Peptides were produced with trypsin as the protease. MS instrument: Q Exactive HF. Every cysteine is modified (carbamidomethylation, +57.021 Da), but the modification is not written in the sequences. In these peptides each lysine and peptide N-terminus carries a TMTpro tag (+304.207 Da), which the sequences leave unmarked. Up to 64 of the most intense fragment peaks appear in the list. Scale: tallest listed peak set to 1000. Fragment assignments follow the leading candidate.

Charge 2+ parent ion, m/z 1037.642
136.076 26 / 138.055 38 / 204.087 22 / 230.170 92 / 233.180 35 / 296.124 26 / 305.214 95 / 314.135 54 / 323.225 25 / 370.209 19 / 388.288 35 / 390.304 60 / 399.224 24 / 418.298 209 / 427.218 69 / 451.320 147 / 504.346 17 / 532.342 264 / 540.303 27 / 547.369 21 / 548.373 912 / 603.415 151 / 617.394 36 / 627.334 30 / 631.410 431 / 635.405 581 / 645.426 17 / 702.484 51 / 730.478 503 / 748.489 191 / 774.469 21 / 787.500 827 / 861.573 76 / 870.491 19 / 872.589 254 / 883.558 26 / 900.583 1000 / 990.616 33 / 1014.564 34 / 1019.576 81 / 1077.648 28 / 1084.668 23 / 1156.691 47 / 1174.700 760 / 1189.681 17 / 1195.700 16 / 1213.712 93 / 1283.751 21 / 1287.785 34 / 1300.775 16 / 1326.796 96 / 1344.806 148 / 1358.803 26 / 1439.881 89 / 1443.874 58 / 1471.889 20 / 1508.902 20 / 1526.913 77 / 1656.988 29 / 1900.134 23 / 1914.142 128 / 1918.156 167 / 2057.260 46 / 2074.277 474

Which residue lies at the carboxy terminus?
Lysine, symbol K.

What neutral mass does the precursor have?
2073.269 Da, from (m/z − 1.00728) × 2.

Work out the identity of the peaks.
451.320 = y1 +K, 548.373 = y2 +P, 635.405 = y3 +S, 748.489 = y4 +I, 861.573 = y5 +I, 990.616 = y6 +E, 1077.648 = y7 +S, 1174.700 = y8 +P, 1287.785 = y9 +I, 1344.806 = y10 +G, 1443.874 = y11 +V, 1656.988 = y13 +NV, 418.298 = b1 +L, 532.342 = b2 +N, 631.410 = b3 +V, 730.478 = b4 +V, 787.500 = b5 +G, 900.583 = b6 +I, 1084.668 = b8 +PS, 1213.712 = b9 +E, 1326.796 = b10 +I, 1439.881 = b11 +I, 1526.913 = b12 +S, 617.394 = y3-18, 1156.691 = y8-18, 883.558 = b6-17, 1195.700 = b9-18, 1508.902 = b12-18, 390.304 = a1, 504.346 = a2, 603.415 = a3, 702.484 = a4, 872.589 = a6, 2074.277 = p, 296.124 = int. PSE-18, 314.135 = int. PSE, 370.209 = int. NVVG, 427.218 = int. IPSE, 540.303 = int. PSEII, 627.334 = int. PSEIIS, 305.214 = whole tag

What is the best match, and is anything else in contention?
1) LNVVGIPSEIISPK: 99%

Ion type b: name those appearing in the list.
b1, b2, b3, b4, b5, b6, b8, b9, b10, b11 and b12.

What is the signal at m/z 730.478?
The identity of the m/z 730.478 peak is b4: the first 4 residues (LNVV), charge 1+.